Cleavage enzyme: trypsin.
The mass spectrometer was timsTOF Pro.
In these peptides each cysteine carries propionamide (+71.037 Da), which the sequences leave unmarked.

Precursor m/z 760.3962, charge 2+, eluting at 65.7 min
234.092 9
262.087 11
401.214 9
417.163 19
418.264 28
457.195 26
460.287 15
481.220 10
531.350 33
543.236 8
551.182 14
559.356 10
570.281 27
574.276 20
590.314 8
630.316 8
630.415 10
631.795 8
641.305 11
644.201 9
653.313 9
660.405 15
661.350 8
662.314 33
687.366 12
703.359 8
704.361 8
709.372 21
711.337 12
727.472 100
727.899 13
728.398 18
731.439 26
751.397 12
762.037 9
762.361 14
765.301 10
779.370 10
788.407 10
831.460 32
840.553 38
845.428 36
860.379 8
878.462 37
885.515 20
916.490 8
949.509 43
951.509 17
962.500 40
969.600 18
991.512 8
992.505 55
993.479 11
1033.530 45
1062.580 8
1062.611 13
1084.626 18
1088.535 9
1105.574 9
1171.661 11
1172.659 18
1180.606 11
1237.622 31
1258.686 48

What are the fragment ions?
234.092 a2
262.087 b2
418.264 y4
531.350 y5
551.182 b5
630.415 y6
727.472 y7
751.397 prec-H2O 2+
840.553 y8
969.600 y9
1084.626 y10
1171.661 y11
1258.686 y12

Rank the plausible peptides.
- SCSSDELPVLGLTK: 99%

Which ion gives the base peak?
The ion at m/z 727.472 is y7, corresponding to the last 7 residues (PVLGLTK), charge 1+.

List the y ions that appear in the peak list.
y4, y5, y6, y7, y8, y9, y10, y11 and y12.

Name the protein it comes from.
Galectin-3-binding protein (LGALS3BP, Q08380), residues 495 to 508.

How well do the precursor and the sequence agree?
Taking 760.3873 as the calculated m/z, the error equals +11.8 ppm.